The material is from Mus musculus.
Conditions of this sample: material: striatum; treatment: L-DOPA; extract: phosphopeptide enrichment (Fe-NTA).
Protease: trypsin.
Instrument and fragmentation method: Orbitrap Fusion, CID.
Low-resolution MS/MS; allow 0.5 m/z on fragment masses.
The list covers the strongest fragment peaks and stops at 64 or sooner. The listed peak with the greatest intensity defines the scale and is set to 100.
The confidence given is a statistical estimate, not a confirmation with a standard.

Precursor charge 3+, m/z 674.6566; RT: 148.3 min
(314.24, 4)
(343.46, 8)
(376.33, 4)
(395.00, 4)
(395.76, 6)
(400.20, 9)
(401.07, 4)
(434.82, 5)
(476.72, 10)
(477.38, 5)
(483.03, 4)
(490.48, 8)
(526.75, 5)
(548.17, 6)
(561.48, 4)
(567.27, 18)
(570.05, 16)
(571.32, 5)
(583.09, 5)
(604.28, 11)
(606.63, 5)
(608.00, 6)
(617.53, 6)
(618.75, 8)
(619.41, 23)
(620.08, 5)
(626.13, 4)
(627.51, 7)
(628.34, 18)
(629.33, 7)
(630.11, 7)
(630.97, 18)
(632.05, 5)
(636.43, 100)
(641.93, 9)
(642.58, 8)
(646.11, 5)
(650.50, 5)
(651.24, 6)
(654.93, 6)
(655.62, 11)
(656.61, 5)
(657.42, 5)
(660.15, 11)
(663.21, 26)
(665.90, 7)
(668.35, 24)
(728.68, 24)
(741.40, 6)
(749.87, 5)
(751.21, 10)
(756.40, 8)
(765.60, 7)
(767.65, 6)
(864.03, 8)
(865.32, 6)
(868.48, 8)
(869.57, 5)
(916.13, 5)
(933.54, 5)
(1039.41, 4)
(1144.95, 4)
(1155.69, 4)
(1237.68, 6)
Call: [TMT6plex]-LFGGFNSSDTVTS[Phospho]PQR, probability 98%
Chemical formula: C82[13C]4H134N22[15N]O31P; Calculated monoisotopic mass: 2020.9458 Da; Mass error: +1.1 ppm; Backbone bonds with an ion: 9 of 15; Protein: Proto-oncogene tyrosine-protein kinase Src (Src, P05480); Position in protein: 62-77; Measured neutral mass: 2020.948 Da; Order not shown by the fragments: N6-D9, P14-R16
Fragment annotation: b1 343.46 | y3 400.20 | b2 490.48 | y4 567.27 | b4 604.28 | b10-H2O++ 619.41 | b10++ 628.34 | y11++ 636.43 | y5 668.35 | b12++ 728.68 | y7 868.48 | y7 isotope 869.57 | b10-H2O 1237.68